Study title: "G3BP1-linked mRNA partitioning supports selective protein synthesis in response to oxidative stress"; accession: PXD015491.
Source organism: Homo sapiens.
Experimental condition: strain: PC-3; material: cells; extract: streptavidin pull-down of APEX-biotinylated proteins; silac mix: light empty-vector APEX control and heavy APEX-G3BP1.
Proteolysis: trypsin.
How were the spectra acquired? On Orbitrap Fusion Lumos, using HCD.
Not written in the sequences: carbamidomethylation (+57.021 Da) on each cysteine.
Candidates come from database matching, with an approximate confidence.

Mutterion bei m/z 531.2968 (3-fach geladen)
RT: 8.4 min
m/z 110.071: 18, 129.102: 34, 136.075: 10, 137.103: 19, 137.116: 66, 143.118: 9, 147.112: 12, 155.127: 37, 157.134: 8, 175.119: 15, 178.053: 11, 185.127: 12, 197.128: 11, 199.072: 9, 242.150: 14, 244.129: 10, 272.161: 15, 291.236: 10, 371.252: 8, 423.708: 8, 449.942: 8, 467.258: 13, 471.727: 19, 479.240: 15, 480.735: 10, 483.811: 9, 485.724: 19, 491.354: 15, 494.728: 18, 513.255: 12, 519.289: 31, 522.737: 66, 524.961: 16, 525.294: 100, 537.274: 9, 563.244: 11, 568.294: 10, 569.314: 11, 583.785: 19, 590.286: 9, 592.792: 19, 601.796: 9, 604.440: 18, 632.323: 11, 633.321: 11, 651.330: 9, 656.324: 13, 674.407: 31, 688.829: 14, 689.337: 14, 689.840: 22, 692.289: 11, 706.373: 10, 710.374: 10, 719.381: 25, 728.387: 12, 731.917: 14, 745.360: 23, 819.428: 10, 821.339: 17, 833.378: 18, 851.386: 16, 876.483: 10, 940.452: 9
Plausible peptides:
1. EDSQR[Label:13C(6)15N(4)]PGAHLTVK[Label:13C(6)15N(2)]K[Label:13C(6)15N(2)] (almost certain, 99%)
Modified residues: a heavy SILAC label on R5, a heavy SILAC label on K13 and a heavy SILAC label on K14 | Chemical formula: C48[13C]18H112N14[15N]8O22 | Intensity explained: 43% | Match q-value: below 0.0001
Fragment matches: 155.127 y1, 291.236 y2, 491.354 y4, 604.440 y5, 371.252 y6^2+, 483.811 y9^2+, 674.407 y12^2+, 449.942 y12^3+, 731.917 y13^2+, 851.386 b8, 494.728 b9^2+, 601.796 b11^2+, 651.330 b12^2+, 719.381 b13^2+, 137.116 y1-H2O, 833.378 b8-H2O, 485.724 b9-H2O^2+, 592.792 b11-H2O^2+, 710.374 b13-H2O^2+, 525.294 prec-H2O^3+, 110.071 Imm-H